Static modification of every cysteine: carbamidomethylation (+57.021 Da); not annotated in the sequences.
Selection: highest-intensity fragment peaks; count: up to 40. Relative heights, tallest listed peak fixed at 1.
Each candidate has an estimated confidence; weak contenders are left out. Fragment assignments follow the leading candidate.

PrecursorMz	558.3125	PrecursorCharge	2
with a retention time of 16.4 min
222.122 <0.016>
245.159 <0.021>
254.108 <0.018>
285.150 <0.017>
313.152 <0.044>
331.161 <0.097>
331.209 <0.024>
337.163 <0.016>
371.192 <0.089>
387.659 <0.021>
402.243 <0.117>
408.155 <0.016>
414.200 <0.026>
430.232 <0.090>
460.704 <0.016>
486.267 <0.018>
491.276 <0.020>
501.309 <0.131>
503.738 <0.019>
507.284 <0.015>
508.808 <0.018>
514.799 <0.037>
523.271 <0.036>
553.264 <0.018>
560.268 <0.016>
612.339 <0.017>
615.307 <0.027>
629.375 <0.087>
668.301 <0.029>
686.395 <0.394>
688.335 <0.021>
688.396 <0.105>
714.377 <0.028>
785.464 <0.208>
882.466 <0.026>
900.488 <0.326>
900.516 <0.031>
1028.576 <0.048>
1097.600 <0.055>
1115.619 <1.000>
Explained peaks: 331.209 [y_3] | 402.243 [y_4] | 501.309 [y_5] | 629.375 [y_6] | 686.395 [y_7] | 785.464 [y_8] | 900.488 [y_9] | 1028.576 [y_10] | 514.799 [y_10 2+] | 331.161 [b_3] | 430.232 [b_4] | 615.307 [b_6] | 714.377 [b_7] | 612.339 [y_6-NH3] | 882.466 [y_9-H2O] | 313.152 [b_3-H2O] | 1115.619 [p]
Top hit: SKDVGQVAVGR (almost certain, 99%)
Molecular formula: C46H82N16O16 | Precursor mass error: +0.9 ppm | Intensity explained: 80% | Source protein: L-lysine/L-arginine carboxypeptidase (CCNA_02754, A0A0H3CAM5) | Protein positions: 388-398 | Organism: Caulobacter vibrioides | Measured neutral mass: 1114.610 Da | Order not fixed by the main ion series: V9-R11

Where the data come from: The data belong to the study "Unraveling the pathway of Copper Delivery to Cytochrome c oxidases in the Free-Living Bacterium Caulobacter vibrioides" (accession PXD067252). The specimen is from Caulobacter vibrioides NA1000. Cleaved with trypsin. Instrument: timsTOF Pro.